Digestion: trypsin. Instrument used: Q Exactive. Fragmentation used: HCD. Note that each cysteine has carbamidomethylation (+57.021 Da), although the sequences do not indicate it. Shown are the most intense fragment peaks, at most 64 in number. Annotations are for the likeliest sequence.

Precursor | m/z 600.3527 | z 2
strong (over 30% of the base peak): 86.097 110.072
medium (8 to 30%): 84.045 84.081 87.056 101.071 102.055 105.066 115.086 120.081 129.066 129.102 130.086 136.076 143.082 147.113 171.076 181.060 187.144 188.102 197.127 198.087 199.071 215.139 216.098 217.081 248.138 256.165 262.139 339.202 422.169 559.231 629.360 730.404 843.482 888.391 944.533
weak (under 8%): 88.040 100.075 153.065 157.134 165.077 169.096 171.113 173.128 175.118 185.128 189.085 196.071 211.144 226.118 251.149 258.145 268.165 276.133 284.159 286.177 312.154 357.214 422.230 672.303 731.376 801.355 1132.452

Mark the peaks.
84.045 is imm Q-NH3; 84.081 is imm K-NH3; 86.097 is imm L/I; 101.071 is imm Q; 115.086 is a2; 129.102 is y1-H2O; 130.086 is y1-NH3; 143.082 is b2; 147.113 is y1; 256.165 is b3; 258.145 is y2-NH3; 268.165 is internal ALT-H2O; 286.177 is internal ALT; 339.202 is b4-H2O; 357.214 is b4; 629.360 is y6; 730.404 is y7; 843.482 is y8; 944.533 is y9

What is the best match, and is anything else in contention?
AALTLTPSAVQK
ID confidence: 99%
Other possibilities: none found

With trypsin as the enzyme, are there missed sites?
There are none.

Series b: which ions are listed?
b2, b3 and b4.